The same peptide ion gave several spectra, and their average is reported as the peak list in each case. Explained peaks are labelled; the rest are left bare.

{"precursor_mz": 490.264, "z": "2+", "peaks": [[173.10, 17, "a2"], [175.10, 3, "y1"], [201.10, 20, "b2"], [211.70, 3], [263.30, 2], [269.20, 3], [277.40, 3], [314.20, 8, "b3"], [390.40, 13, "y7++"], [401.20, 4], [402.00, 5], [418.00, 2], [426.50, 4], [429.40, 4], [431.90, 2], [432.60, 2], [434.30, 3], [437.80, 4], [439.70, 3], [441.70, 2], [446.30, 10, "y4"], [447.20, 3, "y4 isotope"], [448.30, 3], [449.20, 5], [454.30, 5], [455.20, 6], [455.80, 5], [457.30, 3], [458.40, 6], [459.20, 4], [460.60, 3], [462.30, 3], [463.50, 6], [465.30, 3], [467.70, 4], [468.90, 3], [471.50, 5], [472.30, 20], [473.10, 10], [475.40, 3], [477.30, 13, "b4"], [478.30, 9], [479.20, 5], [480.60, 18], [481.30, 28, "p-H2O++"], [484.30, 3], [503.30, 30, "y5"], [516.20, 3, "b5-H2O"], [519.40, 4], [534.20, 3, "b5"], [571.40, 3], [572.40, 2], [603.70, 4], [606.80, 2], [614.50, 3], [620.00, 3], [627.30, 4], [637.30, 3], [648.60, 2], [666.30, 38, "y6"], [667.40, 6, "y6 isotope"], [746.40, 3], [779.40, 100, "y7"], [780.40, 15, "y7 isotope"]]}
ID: TVLYGGVDR
Conf.: near certain
PTMs: none; Molecular formula: C43H70N12O14; Explained intensity: 59%; Source protein: U3 small nucleolar RNA-associated protein 4 (utp4, O60161); Protein positions: 59-67; Organism: Schizosaccharomyces pombe; Residues the ladder does not order: T1-V2, G6-D8

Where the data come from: Sample species: Schizosaccharomyces pombe. Which fragmentation method? CID. Fragments were measured at unit resolution, so match them within 0.5 m/z.